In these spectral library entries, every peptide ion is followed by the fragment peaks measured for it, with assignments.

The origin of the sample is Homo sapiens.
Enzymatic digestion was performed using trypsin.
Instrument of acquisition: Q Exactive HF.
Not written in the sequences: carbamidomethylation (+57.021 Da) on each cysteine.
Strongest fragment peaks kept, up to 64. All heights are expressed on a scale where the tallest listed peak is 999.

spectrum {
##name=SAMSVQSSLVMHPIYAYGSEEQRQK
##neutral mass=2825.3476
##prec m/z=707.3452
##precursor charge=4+
|Peak m/z|Int.|ion|
|:-:|:-:|:-:|
|101.071|109|immonium Q|
|104.054|935|immonium M|
|110.072|421|immonium H|
|120.081|104||
|129.102|429|y1-H2O+|
|130.086|160|y1-NH3+|
|131.082|911|a2+|
|136.076|538|immonium Y|
|147.112|366|y1+|
|159.077|460|b2+|
|159.113|544|internal SV-CO|
|175.119|159||
|183.150|135|internal PI-CO|
|187.107|117|internal SV|
|191.085|162|internal MS-CO|
|199.181|192||
|201.068|115|internal MS-H2O|
|201.123|349|internal SL|
|211.108|103||
|211.143|130|internal PI|
|219.080|120|internal MS|
|227.175|315||
|228.134|120|internal VQ|
|229.118|169||
|235.120|104|internal HP|
|245.094|142||
|290.117|104|b3+|
|300.137|167||
|359.136|353|b4-H2O+|
|368.177|132|internal VMH|
|399.196|180|y10+++|
|498.262|111||
|592.800|103||
|593.292|123||
|698.356|402||
|741.707|130|y19+++|
|765.358|103||
|778.378|329||
|783.408|124||
|784.420|153||
|784.888|999|y13++|
|808.401|380||
|844.404|349|y14-H2O++|
|844.918|142|y14-NH3++|
|846.415|122|y22+++|
|853.419|442|y14++|
|886.442|182|y7-H2O+|
|918.941|108|y15++|
|919.433|463||
|923.414|133||
|946.965|122||
|961.463|342|y8+|
|968.457|324|y16++|
|1025.007|156|y17++|
|1068.533|329|y18++|
|1069.519|118||
|1112.043|457|y19++|
|1124.537|304|y9+|
|1136.536|120||
|1167.545|332|y20-NH3++|
|1195.566|177|y10+|
|1358.632|120|y11+|
|1471.691|104|y12+|
|1568.751|383|y13+|
}
How sure: near certain

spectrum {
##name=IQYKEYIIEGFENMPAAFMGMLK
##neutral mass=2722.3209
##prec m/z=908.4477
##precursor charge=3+
|Peak m/z|Int.|ion|
|:-:|:-:|:-:|
|103.076|32||
|104.053|39|immonium M|
|104.536|34||
|120.081|531|immonium F|
|128.107|60||
|129.102|162|y1-H2O+|
|130.085|44|y1-NH3+|
|131.118|72||
|136.076|143|immonium Y|
|143.925|34||
|147.114|34|y1+|
|156.138|33||
|169.097|56|internal PA|
|177.103|138|internal GF-CO|
|187.071|42|internal EG|
|205.097|68|internal GF|
|226.082|62|internal EN-H2O|
|240.133|152|internal PAA|
|242.149|350|b2+|
|244.093|130|internal EN|
|260.195|67|y2+|
|275.175|129||
|277.120|56|internal FE|
|277.154|41|internal YI|
|292.166|63|internal YK|
|300.155|51|internal IEG|
|303.172|112||
|305.970|69||
|376.954|35||
|387.204|47|b3-H2O+|
|391.159|60|internal FEN|
|448.258|229|y4+|
|483.250|169|y9++|
|518.241|44|internal PAAFM|
|534.286|37||
|558.335|43||
|579.300|160|y5+|
|584.274|51|internal YKEY|
|619.329|48|b10++|
|621.380|49||
|630.307|68||
|662.346|62|b5+|
|697.353|51||
|706.306|82||
|726.363|144|y6+|
|797.403|231|y7+|
|810.440|53||
|825.416|77|b6+|
|826.396|63||
|868.441|165|y8+|
|938.491|231|b7+|
|965.493|999|y9+|
|1051.569|53|b8+|
|1096.521|72|y10+|
|1124.556|56||
|1144.890|37||
|1148.524|39||
|1210.576|60|y11+|
|1237.630|141|b10+|
|1341.615|40||
|1580.726|44||
|2741.667|40||
}
How sure: near certain

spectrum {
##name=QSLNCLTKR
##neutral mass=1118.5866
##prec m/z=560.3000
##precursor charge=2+
|Peak m/z|Int.|ion|
|:-:|:-:|:-:|
|101.072|58|a1+|
|111.098|45||
|129.103|385||
|130.087|47||
|147.113|48||
|170.093|95||
|171.077|85||
|175.119|682|y1+|
|180.077|69||
|188.103|66|a2+|
|195.087|63||
|198.088|250|b2-H2O+|
|199.073|50|b2-NH3+|
|203.608|43||
|209.422|73||
|212.103|81||
|216.097|98|b2+|
|267.143|43||
|276.109|49||
|303.214|85|y2+|
|311.173|59|b3-H2O+|
|396.214|96|y6++|
|404.262|300|y3+|
|406.205|60||
|426.201|62|b4-NH3+|
|434.607|57||
|452.753|74|y7++|
|496.271|46|y8++|
|502.334|312||
|505.275|218||
|517.345|293|y4+|
|542.309|94||
|542.783|193||
|543.275|281||
|551.298|999|precursor-H2O++|
|551.789|727|precursor-NH3++|
|586.236|72||
|634.314|82||
|677.378|431|y5+|
|759.558|61||
|774.391|100|y6-NH3+|
|781.380|112||
|791.419|558|y6+|
|895.428|234||
|904.502|352|y7+|
|991.535|196|y8+|
|992.473|389||
}
How sure: near certain

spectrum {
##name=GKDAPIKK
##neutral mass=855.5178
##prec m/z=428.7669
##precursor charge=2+
|Peak m/z|Int.|ion|
|:-:|:-:|:-:|
|110.072|45||
|111.962|35||
|117.281|39||
|123.138|32||
|129.103|999|y1-H2O+|
|130.087|136|y1-NH3+|
|141.102|34||
|147.113|186|y1+|
|157.048|35||
|169.097|40|b2-NH3+|
|173.128|61||
|174.134|36||
|175.120|78||
|183.150|39||
|186.125|83|b2+|
|199.389|32||
|209.573|34||
|218.149|35||
|252.175|37||
|275.209|130|y2+|
|283.142|41|b3-H2O+|
|284.125|49|b3-NH3+|
|301.152|41|b3+|
|339.239|129|internal PIK|
|368.902|81||
|485.348|131|y4+|
|501.603|41||
|513.267|77||
|556.380|66|y5+|
|563.788|52||
|624.318|61||
|658.486|42||
|671.412|248|y6+|
}
How sure: near certain